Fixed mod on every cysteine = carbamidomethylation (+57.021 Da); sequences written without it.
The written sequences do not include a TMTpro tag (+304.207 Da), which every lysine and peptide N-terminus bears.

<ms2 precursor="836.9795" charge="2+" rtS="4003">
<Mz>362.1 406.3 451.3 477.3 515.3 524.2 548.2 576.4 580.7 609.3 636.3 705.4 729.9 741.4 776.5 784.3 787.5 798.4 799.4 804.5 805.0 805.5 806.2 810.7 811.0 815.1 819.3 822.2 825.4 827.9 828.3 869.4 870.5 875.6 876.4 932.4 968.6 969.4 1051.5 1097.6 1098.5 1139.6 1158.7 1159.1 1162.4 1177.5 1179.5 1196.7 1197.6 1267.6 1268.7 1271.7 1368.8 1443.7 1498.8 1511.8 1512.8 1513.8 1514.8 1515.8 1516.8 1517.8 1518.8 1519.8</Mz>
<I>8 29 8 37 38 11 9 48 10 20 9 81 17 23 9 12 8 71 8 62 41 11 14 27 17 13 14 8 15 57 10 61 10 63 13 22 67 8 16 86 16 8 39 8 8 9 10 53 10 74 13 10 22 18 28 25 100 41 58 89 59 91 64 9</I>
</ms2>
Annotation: 515.3 y5, 741.4 y7 +PE, 798.4 y8 +G, 869.4 y9 +A, 968.6 y10 +V, 1097.6 y11 +E, 1196.7 y12 +V, 1267.6 y13 +A, 406.3 b1 +T, 477.3 b2 +A, 576.4 b3 +V, 705.4 b4 +E, 804.5 b5 +V, 875.6 b6 +A, 932.4 b7 +G, 1158.7 b9 +PE, 1271.7 b10 +L, 1498.8 b13 +GAV, 787.5 b5-17, 776.5 a5, 827.9 precursor-18^2+, 799.4 y8 isotope, 870.5 y9 isotope, 876.4 b6 isotope, 969.4 y10 isotope, 1098.5 y11 isotope, 1197.6 y12 isotope, 1268.7 y13 isotope
Sequence: TAVEVAGPELGAVR
Est. probability: 99%
Other contenders: none
Modified residues: only the fixed ones
Molecular formula: C67[13C]7H126N18[15N]2O23
Theoretical neutral mass: 1671.9480 Da
Precursor mass error: -2.1 ppm
Intensity explained: 53%
Backbone bonds with an ion: 10 of 13
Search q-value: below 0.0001
Taxon: Streptomyces formicae
Observed mass: 1671.944 Da
Residues whose order the peaks leave open: P8-E9, G11-V13

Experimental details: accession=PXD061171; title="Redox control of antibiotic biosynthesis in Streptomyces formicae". Species sampled: Streptomyces formicae. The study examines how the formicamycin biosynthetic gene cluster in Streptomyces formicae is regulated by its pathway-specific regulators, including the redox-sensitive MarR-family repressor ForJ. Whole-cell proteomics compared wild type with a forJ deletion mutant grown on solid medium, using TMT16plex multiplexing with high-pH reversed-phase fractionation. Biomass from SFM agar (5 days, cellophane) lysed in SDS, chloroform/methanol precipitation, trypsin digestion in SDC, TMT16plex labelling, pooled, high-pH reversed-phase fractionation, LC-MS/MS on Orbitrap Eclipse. Conditions of this sample: material: whole-cell biomass; medium: SFM agar; time: 5 days growth. The sample was digested using trypsin. The peptide ions were fragmented by CID; the mass spectrometer was Orbitrap Eclipse. The fragment scans are low resolution (about ±0.5 m/z).